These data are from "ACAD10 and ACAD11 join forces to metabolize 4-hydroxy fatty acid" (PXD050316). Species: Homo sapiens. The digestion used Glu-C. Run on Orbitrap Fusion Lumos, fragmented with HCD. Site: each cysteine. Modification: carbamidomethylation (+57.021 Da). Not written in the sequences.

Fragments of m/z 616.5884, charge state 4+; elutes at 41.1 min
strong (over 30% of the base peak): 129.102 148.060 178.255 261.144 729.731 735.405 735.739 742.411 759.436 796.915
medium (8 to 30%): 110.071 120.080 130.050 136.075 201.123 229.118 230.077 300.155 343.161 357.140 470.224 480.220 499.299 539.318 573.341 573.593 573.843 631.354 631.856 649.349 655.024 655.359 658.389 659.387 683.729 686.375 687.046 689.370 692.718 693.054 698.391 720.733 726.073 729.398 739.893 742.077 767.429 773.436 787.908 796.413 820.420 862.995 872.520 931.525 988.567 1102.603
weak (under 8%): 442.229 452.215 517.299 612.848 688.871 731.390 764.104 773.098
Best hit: NDIHGLRKVIDDTNITRLQLE - firm, 99%
Modified residues: none
Molecular formula: C105H179N33O35
Monoisotopic mass: 2462.3241 Da
Matched intensity: 34%
Source protein: Keratin, type I cytoskeletal 18 (KRT18, P05783)
Precursor neutral mass: 2462.324 Da
Peak identities: y1 at 148.06; y6 at 759.44; y6-17 at 742.41; y2 at 261.14; y1-18 at 130.05; b14^2 at 796.41; b2 at 230.08; y7 at 872.52; b10^2 at 573.84; H immonium at 110.07; b4 at 480.22; b11^2+i at 631.86; b3 at 343.16; b11^2 at 631.35; y5 at 658.39; int. TRLQ at 499.30; b12^2 at 688.87; b9^2 at 517.30